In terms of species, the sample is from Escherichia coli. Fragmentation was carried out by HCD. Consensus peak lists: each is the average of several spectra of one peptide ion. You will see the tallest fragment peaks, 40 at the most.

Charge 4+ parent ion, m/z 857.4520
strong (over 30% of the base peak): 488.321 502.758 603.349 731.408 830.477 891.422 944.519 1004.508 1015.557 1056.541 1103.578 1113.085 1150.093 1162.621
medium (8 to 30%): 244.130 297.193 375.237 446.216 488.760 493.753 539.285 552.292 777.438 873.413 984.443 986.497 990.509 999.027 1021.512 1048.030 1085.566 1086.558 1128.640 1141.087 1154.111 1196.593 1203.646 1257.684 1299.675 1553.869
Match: EADKLGYNLVVLDSQNNPAKELANVQDLTVR (0.99)
Elemental formula: C148H244N42O51; Calculated mass: 3425.7791 Da; Bonds covered: 17 of 30; Source protein: Ribose import binding protein RbsB (rbsB, P02925); Location: 51-81; Organism: Escherichia coli; Order not shown by the fragments: E1-N8, S14-N17, P18-A19, T29-R31
Interpreted peaks: 244.13 is int DK | 297.19 is int PAK | 375.24 is y3 | 446.22 is b8^2 | 488.32 is y4 | 493.75 is b9-H2O^2 | 502.76 is b9^2 | 539.29 is b5-H2O | 552.29 is b10^2 | 603.35 is y5 | 731.41 is y6 | 777.44 is y14^2 | 830.48 is y7 | 873.41 is b8-H2O | 891.42 is b8 | 944.52 is y8 | 986.50 is b9-H2O | 990.51 is y18-NH3^2 | 999.03 is y18^2 | 1004.51 is b9 | 1015.56 is y9 | 1021.51 is b19^2 | 1048.03 is y19-NH3^2 | 1056.54 is y19^2 | 1085.57 is b20^2 | 1086.56 is b10-NH3 | 1103.58 is b10 | 1113.09 is y20^2 | 1128.64 is y10 | 1141.09 is b21-H2O^2 | 1150.09 is b21^2 | 1154.11 is y21-NH3^2 | 1162.62 is y21^2 | 1203.65 is y22-NH3^2 | 1257.68 is y11 | 1553.87 is y14